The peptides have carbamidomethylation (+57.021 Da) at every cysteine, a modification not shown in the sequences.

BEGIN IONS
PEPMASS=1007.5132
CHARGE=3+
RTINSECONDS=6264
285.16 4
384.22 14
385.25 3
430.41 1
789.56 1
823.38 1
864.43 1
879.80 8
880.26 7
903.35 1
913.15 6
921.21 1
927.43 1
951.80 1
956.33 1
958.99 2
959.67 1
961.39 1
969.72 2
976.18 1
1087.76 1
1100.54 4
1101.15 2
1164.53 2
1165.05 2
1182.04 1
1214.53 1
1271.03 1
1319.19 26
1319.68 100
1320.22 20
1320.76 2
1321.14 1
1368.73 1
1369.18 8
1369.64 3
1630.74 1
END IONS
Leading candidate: NGLVPIVEPEIVPNGSHDIYVCAAVTEK
Chance of being right: 0.60
Precursor neutral mass: 3019.518 Da
What each peak is:
b(3)	285.16
b(4)	384.22
b(4) iso1	385.25
y(24)^3	879.80
y(25)^3	913.15
y(27)^3	969.72
y(20)^2	1100.54
y(24)^2	1319.19
y(25)^2	1369.18

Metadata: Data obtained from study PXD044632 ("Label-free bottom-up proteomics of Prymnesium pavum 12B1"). The sample originates from Prymnesium parvum. Recorded for this sample: strain: 12B1; material: lyophilized cell pellet; extract: tryptic peptides (urea/SDS lysate). Protease for the digest: trypsin. The instrument was Orbitrap Fusion, and the fragmentation method was CID. Fragment tolerance: 0.5 m/z.